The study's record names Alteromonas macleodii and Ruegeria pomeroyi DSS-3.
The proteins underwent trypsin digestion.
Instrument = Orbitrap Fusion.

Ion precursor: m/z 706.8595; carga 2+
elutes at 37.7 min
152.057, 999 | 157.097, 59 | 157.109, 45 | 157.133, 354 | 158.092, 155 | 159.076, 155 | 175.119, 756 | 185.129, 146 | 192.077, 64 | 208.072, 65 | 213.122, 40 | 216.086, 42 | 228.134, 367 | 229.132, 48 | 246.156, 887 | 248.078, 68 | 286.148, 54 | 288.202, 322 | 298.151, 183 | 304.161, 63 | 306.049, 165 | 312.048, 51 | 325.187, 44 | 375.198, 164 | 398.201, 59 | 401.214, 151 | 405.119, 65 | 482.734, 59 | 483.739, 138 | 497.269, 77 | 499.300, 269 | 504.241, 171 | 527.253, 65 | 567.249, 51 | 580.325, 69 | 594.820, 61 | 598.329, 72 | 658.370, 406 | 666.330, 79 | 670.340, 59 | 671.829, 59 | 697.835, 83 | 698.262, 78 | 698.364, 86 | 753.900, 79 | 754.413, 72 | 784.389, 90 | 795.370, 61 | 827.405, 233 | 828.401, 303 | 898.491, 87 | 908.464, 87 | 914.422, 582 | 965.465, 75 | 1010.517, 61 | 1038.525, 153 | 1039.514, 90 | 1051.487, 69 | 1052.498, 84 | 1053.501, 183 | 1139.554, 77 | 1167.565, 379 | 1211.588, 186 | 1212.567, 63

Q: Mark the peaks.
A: 175.119: y1, 246.156: y2, 375.198: y3, 504.241: y4, 914.422: y8, 185.129: b2, 499.300: b5, 1038.525: b10, 1167.565: b11, 157.109: y1-H2O, 158.092: y1-NH3, 229.132: y2-NH3, 1053.501: y9-NH3, 527.253: y9-NH3^2, 325.187: b4-H2O, 157.133: a2, 159.076: int SA

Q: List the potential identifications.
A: AISARPSPEEEAR (99%)

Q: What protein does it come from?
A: tRNA dimethylallyltransferase (miaA, Q5LSV5, Ruegeria pomeroyi), residues 55 to 67.

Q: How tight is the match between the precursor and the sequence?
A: Theoretical m/z = 706.8601, thus error = -0.8 ppm.

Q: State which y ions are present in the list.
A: y1, y2, y3, y4 and y8.

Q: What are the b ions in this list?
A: b2, b5, b10 and b11.